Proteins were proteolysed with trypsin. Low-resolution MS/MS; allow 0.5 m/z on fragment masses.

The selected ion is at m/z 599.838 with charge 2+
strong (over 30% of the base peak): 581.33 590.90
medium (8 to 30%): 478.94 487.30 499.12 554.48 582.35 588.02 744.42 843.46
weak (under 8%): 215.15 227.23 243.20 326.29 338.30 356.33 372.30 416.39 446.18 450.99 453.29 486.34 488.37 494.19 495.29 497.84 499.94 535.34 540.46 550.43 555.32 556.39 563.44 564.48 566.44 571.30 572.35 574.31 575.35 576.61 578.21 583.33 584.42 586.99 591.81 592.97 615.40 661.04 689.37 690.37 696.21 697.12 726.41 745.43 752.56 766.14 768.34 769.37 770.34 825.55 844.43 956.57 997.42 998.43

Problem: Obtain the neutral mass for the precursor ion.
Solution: It is 1197.661 Da, since (m/z − 1.00728) × 2 gives that value.

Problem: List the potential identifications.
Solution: ELIVEKGPGEK (almost certain)

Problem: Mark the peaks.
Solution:
precursor-H2O++: 590.90
y8+: 843.46
y9++: 478.94
y7+: 744.42
y5+: 487.30
y6+: 615.40
y8+ M+1: 844.43
b2+: 243.20
y9+: 956.57
b5-H2O+: 566.44
a2+: 215.15
b3+: 356.33
y7+ M+1: 745.43
y8-H2O+: 825.55
y7-H2O+: 726.41
y5+ M+1: 488.37
b3-H2O+: 338.30

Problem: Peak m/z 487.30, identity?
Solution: Assignment for m/z 487.30: y5+, i.e. the last 5 residues (GPGEK), charge 1+.